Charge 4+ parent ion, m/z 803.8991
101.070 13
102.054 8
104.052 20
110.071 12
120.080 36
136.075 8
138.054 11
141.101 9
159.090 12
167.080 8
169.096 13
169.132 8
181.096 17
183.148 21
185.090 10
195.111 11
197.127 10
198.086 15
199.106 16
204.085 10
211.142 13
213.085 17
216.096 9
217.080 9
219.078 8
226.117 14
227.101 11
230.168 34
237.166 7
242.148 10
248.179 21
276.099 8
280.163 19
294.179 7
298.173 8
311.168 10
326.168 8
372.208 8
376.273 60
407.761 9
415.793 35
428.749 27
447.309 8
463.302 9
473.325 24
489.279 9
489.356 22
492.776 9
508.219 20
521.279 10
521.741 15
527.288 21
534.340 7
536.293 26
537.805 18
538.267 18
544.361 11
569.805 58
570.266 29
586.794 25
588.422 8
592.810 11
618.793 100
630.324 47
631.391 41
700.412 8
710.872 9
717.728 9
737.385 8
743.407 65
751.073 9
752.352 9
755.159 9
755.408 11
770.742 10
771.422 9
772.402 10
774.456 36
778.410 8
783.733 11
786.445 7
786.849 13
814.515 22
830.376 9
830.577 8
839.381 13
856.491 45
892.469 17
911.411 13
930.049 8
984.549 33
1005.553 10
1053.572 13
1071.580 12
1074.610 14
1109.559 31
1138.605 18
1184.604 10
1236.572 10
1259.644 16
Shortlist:
1. [TMT6plex]-EAEALLQSMGITDASMVPPPM[Oxidation]S[Phospho]PSAK[TMT6plex]	0.99
Mods: a TMT 6/10/11-plex tag on the N-terminus, oxidation on M21, phosphorylation on S22 and a TMT 6/10/11-plex tag on K26
Molecular formula: C129[13C]8H229N30[15N]2O47PS3
Explained intensity: 43%
Bond coverage: 13 of 25
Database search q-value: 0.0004
Species: Danio rerio
Residues the ladder does not order: E1-A4, M9-G10, I11-V17, P20-S22
Fragment ions: {"y1": 376.273, "y2": 447.309, "y3": 534.340, "y4": 631.391, "y7 2+": 521.741, "y8 2+": 570.266, "y9": 1236.572, "y9 2+": 618.793, "b4": 630.324, "b5": 743.407, "b6": 856.491, "b7": 984.549, "b8": 1071.580, "b10": 1259.644, "y5-H3PO4": 700.412, "y8-H3PO4 2+": 521.279, "y8-CH4SO 2+": 538.267, "y9-H3PO4": 1138.605, "y9-H3PO4 2+": 569.805, "y9-CH4SO 2+": 586.794, "b8-H2O": 1053.572, "b9-H2O": 1184.604, "int. SMG": 276.099, "int. VPP": 294.179, "imm. Q": 101.070, "imm. E": 102.054, "imm. M": 104.052, "cleaved tag": 230.168}

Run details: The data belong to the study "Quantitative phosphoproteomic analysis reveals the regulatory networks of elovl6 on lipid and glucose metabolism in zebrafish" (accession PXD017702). The origin of the sample is Danio rerio. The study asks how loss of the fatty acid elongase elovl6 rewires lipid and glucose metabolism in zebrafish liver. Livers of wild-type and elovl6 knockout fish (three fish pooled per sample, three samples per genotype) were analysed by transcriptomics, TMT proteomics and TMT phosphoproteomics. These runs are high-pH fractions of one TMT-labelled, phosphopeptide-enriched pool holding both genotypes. Enzymatic digestion was performed using trypsin. MS2 spectra: HCD, acquired on Q Exactive Plus.